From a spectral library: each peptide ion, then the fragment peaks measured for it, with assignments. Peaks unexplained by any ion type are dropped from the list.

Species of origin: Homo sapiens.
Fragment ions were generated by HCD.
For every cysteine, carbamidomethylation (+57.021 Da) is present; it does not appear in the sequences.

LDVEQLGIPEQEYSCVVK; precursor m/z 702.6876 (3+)
199.108|19.2 [PE-CO internal]
201.124|7.6 [a2]
227.103|29.8 [PE internal]
229.118|12.3 [b2]
240.098|7.4 [EQ-H2O internal]
242.149|2.8 [QL internal]
246.181|8.2 [y2]
258.109|9.2 [EQ internal]
284.197|5.0 [LGI internal]
299.171|2.6 [QLG internal]
328.188|5.9 [b3]
344.145|5.5 [DVE internal]
345.248|3.2 [y3]
347.138|2.2 [SCV internal]
353.182|4.6 [EQL-H2O internal]
355.162|21.4 [PEQ internal]
357.177|7.7 [VEQ internal]
371.193|2.3 [EQL internal]
378.196|3.0 [y6 2+]
457.229|7.5 [b4]
472.202|5.0 [DVEQ internal]
484.205|14.7 [PEQE internal]
497.738|9.2 [y8-H2O 2+]
498.232|4.7 [y8-NH3 2+]
505.283|8.1 [y4]
567.277|2.3 [b5-H2O]
585.289|12.7 [b5]
592.313|22.3 [y5]
610.788|17.3 [y10-H2O 2+]
611.280|15.8 [y10-NH3 2+]
619.790|100.0 [y10 2+]
647.265|4.2 [PEQEY internal]
698.375|7.2 [b6]
734.302|2.3 [PEQEYS internal]
737.382|6.2 [b7-H2O]
738.375|6.0 [b7-NH3]
840.488|3.5 [a8]
850.468|4.2 [b8-H2O]
851.457|3.5 [b8-NH3]
866.406|4.3 [y7-H2O]
868.479|13.9 [b8]
884.417|32.2 [y7]
995.451|17.7 [y8-NH3]
1012.477|37.5 [y8]
1123.511|5.3 [y9-H2O]
1141.520|20.5 [y9]
1220.565|3.4 [y10-H2O]
1238.573|39.5 [y10]
Confidence in the match: 0.99

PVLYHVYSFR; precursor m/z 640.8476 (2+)
110.072|9.1 [imm H]
120.082|4.7 [imm F]
136.077|5.9 [imm Y]
158.093|2.4 [y1-NH3]
169.135|84.8 [a2]
175.120|15.6 [y1]
185.166|3.6 [VL-CO internal]
197.130|95.6 [b2]
209.141|4.7 [HV-CO internal]
213.161|3.4 [VL internal]
237.136|6.7 [HV internal]
249.161|7.0 [LY-CO internal]
273.136|2.7 [YH-CO internal]
277.156|1.1 [LY internal]
301.132|11.5 [YH internal]
305.163|1.2 [y2-NH3]
310.215|53.1 [b3]
322.189|3.4 [y2]
392.196|2.5 [y3-NH3]
400.201|8.6 [YHV internal]
404.711|40.9 [y6 2+]
409.222|12.2 [y3]
414.217|10.8 [LYH internal]
445.283|12.8 [a4]
473.276|9.0 [b4]
486.243|16.5 [y7 2+]
513.288|5.8 [VLYH internal]
542.787|31.6 [y8 2+]
555.258|2.0 [y4-NH3]
563.265|1.1 [YHVY internal]
572.287|47.8 [y4]
582.344|8.3 [a5]
592.320|15.4 [y9 2+]
610.339|14.9 [b5]
631.841|2.0 [precursor-H2O 2+]
671.356|62.1 [y5]
681.414|1.1 [a6]
709.407|8.3 [b6]
791.387|3.2 [y6-NH3]
808.415|100.0 [y6]
872.474|2.1 [b7]
954.458|1.2 [y7-NH3]
971.479|80.7 [y7]
1084.565|70.7 [y8]
1183.637|9.5 [y9]
Confidence in the match: 0.99

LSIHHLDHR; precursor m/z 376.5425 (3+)
110.072|28.2 [imm H]
157.109|1.7 [y1-H2O]
158.093|1.3 [y1-NH3]
173.130|18.6 [a2]
175.120|18.8 [y1]
201.125|6.3 [b2]
223.157|3.1 [IH-CO internal]
247.132|1.8 [HH-CO internal]
251.152|10.6 [IH internal]
253.095|1.0 [DH internal]
275.127|8.3 [HH internal]
294.169|5.9 [y2-H2O]
309.838|1.1 [y7 3+]
312.180|100.0 [y2]
320.174|11.4 [SIH-H2O internal]
330.173|1.8 [y5-H2O 2+]
338.184|16.4 [SIH internal]
338.847|1.1 [y8 3+]
339.181|14.7 [y5 2+]
366.180|11.0 [HLD internal]
388.210|2.7 [IHH internal]
398.705|3.5 [y6-H2O 2+]
407.710|31.5 [y6 2+]
427.207|6.6 [y3]
464.252|7.6 [y7 2+]
475.245|6.2 [SIHH internal]
498.765|4.3 [y8-H2O 2+]
503.239|17.9 [HHLD internal]
507.769|31.0 [y8 2+]
540.294|15.8 [y4]
560.333|1.7 [a5]
570.318|1.1 [b5-H2O]
588.328|4.4 [b5]
659.340|2.4 [y5-H2O]
677.352|41.8 [y5]
814.411|7.4 [y6]
Confidence in the match: 0.99

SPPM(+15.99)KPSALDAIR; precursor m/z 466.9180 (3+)
157.097|100.0 [a2]
167.081|3.5 [b2-H2O]
175.119|8.2 [y1]
185.092|37.7 [b2]
185.128|1.0 [AL internal]
217.100|3.1 [PM(+15.99)-CO internal]
245.095|41.0 [PM(+15.99) internal]
264.134|4.8 [b3-H2O]
276.138|8.2 [M(+15.99)K internal]
282.145|1.3 [b3]
288.203|3.2 [y2]
294.179|1.3 [y5 2+]
359.240|26.9 [y3]
365.183|1.0 [b4-CH4SO]
371.192|1.0 [ALDA internal]
373.190|17.2 [PM(+15.99)K internal]
384.225|2.0 [KPSA internal]
405.556|4.8 [y11 3+]
421.740|1.7 [y8 2+]
437.907|11.6 [y12 3+]
460.918|1.4 [precursor-H2O 3+]
470.240|1.6 [PPM(+15.99)K internal]
474.267|29.2 [y4]
485.787|5.9 [y9 2+]
527.305|1.6 [y10-CH4SO 2+]
557.277|1.2 [b5]
559.306|5.3 [y10 2+]
575.832|22.2 [y11-CH4SO 2+]
587.351|12.5 [y5]
598.828|3.1 [y11-H2O 2+]
607.832|80.5 [y11 2+]
624.359|1.1 [y12-CH4SO 2+]
628.310|1.8 [PM(+15.99)KPSA internal]
656.356|2.1 [y12 2+]
658.387|4.6 [y6]
745.420|5.7 [y7]
824.463|2.5 [y8-H2O]
842.473|77.8 [y8]
970.567|18.9 [y9]
Confidence in the match: 0.99

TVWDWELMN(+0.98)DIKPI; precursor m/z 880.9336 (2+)
104.053|2.0 [imm M]
159.092|82.5 [imm W]
173.128|84.0 [a2]
201.123|31.8 [b2]
226.154|4.8 [KP internal]
229.155|100.0 [y2]
231.060|1.7 [N(+0.98)D internal]
242.186|10.8 [IK internal]
274.119|2.1 [WD-CO internal]
302.114|21.6 [WD internal]
316.130|8.2 [WE internal]
339.240|2.6 [y3-H2O]
344.144|13.1 [N(+0.98)DI internal]
357.250|21.0 [y3]
362.102|10.7 [MN(+0.98)D internal]
387.200|4.6 [b3]
401.182|1.8 [VWD internal]
431.155|10.3 [DWE internal]
470.333|5.6 [y4]
472.239|5.9 [N(+0.98)DIK internal]
475.182|14.3 [LMN(+0.98)D internal]
484.219|2.4 [b4-H2O]
488.193|7.0 [WDW internal]
502.228|10.4 [b4]
544.243|10.2 [DWEL internal]
585.362|6.4 [y5]
617.234|6.4 [WDWE internal]
670.293|1.9 [b5-H2O]
688.312|2.4 [b5]
700.389|9.5 [y6]
817.346|4.7 [b6]
831.427|9.5 [y7]
944.510|9.0 [y8]
1073.550|6.4 [y9]
1259.636|7.6 [y10]
1374.663|9.6 [y11]
1560.729|5.3 [y12]
1561.737|5.6 [y12 M+1]
Confidence in the match: 0.99

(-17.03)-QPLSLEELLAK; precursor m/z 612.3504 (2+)
147.113|19.6 [y1]
181.097|15.7 [a2]
199.181|3.9 [LL-CO internal]
200.140|14.3 [y2-H2O]
201.124|24.5 [y2-NH3]
209.092|29.9 [b2]
218.150|27.8 [y2]
227.177|3.1 [LL internal]
243.134|9.9 [LE internal]
259.092|5.1 [EE internal]
294.180|17.7 [a3]
331.235|23.6 [y3]
372.176|24.3 [LEE internal]
381.216|5.5 [a4]
391.198|60.3 [b4-H2O]
409.208|22.8 [b4]
444.319|14.3 [y4]
459.207|10.1 [SLEE internal]
504.279|16.6 [b5-H2O]
573.367|21.0 [y5]
651.343|13.8 [b6]
684.394|5.2 [y6-H2O]
685.385|6.1 [y6-NH3]
702.403|100.0 [y6]
815.491|43.6 [y7]
884.515|5.1 [y8-H2O]
902.522|64.7 [y8]
1015.601|12.0 [y9]
Confidence in the match: 0.99